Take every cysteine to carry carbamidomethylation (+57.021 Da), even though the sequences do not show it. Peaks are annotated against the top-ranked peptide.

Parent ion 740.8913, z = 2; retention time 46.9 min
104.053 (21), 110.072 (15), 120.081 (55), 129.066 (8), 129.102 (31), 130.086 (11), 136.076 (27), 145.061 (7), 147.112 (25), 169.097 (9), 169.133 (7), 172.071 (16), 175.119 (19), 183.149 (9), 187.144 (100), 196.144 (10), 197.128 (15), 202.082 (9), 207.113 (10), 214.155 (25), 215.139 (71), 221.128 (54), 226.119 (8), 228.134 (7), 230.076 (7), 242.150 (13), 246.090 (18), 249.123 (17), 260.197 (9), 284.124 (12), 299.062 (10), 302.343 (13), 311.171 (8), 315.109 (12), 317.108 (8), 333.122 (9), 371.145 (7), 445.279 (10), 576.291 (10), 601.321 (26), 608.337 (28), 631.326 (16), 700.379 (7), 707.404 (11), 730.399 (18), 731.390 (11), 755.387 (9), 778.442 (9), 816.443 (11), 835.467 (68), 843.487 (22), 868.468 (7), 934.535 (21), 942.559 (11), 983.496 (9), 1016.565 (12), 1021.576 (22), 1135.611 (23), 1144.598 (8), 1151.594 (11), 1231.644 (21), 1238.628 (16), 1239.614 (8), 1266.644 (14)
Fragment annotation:
| m/z | ion |
|---|---|
| 147.112 | y1 +K |
| 260.197 | y2 +L |
| 445.279 | y4 +NA |
| 608.337 | y5 +Y |
| 707.404 | y6 +V |
| 778.442 | y7 +A |
| 835.467 | y8 +G |
| 934.535 | y9 +V |
| 1021.576 | y10 +S |
| 1135.611 | y11 +N |
| 1266.644 | y12 +M |
| 215.139 | b2 +TL |
| 129.102 | y1-H2O |
| 130.086 | y1-NH3 |
| 197.128 | b2-H2O |
| 187.144 | a2 |
| 129.066 | int(GA) |
| 202.082 | int(NS) |
| 228.134 | int(VGA) |
| 246.090 | int(MN) |
| 315.109 | int(MNS-H2O) |
| 333.122 | int(MNS) |
| 104.053 | imm. M |
| 136.076 | imm. Y |
Best match: TLMNSVGAVYNALK (confidence 0.90)
Calculated mass: 1479.7755 Da | Mass error: -5.1 ppm | Matched intensity: 50% | Cleavages seen: 11 of 13 | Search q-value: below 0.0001 | From protein: Small ribosomal subunit protein uS5 (QR46_1976, A0A132NV98) | Position in protein: 215-228 | Organism: Giardia duodenalis | Order not fixed by the main ion series: T1-L2, N11-A12

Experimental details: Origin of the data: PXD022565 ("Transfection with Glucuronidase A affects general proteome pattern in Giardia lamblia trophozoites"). The sample analysed here came from Giardia duodenalis assemblage B. Sample details: strain: WBC6; material: trophozoites; genotype: wild type (untransfected); medium: modified TYI-S-33. The digestion used trypsin. The peptide ions were fragmented by HCD; the mass spectrometer was Q Exactive HF.